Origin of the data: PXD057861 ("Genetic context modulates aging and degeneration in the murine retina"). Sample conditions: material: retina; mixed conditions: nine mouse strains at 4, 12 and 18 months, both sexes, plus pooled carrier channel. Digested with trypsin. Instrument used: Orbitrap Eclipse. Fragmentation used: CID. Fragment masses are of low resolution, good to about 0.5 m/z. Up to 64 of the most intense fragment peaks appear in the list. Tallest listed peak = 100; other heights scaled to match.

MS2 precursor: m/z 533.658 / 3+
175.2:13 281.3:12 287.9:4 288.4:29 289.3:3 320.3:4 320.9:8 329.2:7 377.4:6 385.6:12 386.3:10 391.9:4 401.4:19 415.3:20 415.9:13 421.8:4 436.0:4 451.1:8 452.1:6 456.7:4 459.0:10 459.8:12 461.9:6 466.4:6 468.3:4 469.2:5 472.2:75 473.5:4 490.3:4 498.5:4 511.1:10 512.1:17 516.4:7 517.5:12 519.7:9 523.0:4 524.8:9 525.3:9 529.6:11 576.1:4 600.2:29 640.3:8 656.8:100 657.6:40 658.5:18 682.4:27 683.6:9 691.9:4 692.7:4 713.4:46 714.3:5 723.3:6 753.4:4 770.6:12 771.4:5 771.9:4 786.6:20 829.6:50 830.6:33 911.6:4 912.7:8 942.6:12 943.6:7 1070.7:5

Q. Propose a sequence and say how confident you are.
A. (tmtpro)-ITYFIQQLLR
Certainty: 0.99

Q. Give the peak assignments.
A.
175.2 → y_1
288.4 → y_2
401.4 → y_3
770.6 → y_6
682.4 → b_3
829.6 → b_4
415.3 → b_4(2+)
942.6 → b_5
472.2 → b_5(2+)
1070.7 → b_6
600.2 → b_7(2+)
656.8 → b_8(2+)
713.4 → b_9(2+)
683.6 → b_3 M+1
771.4 → y_6 M+1
830.6 → b_4 M+1
943.6 → b_5 M+1

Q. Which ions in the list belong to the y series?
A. y1, y2, y3 and y6.

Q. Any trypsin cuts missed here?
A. It has none.

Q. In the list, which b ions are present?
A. b3, b4, b5, b6, b7, b8 and b9.

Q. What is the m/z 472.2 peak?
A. The peak at m/z 472.2 is assigned to b_5(2+), which represents the first 5 residues (ITYFI), charge 2+.